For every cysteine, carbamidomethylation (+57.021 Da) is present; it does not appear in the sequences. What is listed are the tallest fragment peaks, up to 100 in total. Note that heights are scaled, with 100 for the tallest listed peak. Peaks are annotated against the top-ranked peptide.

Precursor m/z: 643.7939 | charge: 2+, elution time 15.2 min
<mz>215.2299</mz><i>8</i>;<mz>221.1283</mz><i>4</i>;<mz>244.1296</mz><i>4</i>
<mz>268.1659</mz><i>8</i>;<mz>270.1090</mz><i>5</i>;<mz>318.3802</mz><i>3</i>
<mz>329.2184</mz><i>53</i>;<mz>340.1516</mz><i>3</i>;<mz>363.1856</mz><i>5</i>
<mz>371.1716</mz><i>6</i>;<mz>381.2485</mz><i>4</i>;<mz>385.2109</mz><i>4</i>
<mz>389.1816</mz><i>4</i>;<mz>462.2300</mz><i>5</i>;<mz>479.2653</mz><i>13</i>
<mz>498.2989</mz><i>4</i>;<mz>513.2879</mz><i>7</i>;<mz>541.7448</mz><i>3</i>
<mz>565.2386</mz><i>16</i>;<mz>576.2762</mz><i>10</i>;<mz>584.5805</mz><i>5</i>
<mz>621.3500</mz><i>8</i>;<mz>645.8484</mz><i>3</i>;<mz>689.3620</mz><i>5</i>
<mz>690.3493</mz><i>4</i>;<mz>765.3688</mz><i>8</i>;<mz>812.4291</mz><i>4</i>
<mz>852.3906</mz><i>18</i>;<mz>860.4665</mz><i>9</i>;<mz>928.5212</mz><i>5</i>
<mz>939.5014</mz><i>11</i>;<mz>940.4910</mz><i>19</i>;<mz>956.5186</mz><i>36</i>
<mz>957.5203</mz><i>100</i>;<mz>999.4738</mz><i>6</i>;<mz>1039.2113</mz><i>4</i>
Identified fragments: 270.1090 [b3-H2O], 363.1856 [y3], 541.7448 [y9-H2O++], 565.2386 [y5], 765.3688 [y6], 852.3906 [y7], 999.4738 [y8]
ID: EGTFSK[Lactyl]SDSEK - low, 40%
Precursor neutral mass: 1285.573 Da

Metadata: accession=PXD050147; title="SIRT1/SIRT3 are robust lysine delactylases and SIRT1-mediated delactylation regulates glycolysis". Sample origin: Homo sapiens. Experimental condition: strain: HepG2; material: cells; health: hepatoblastoma; genotype: wild type; extract: lysine lactylation peptide enrichment (pan anti-Kla). Digestion of the proteins employed trypsin. For these measurements the instrument was Q Exactive HF and fragmentation was done by HCD.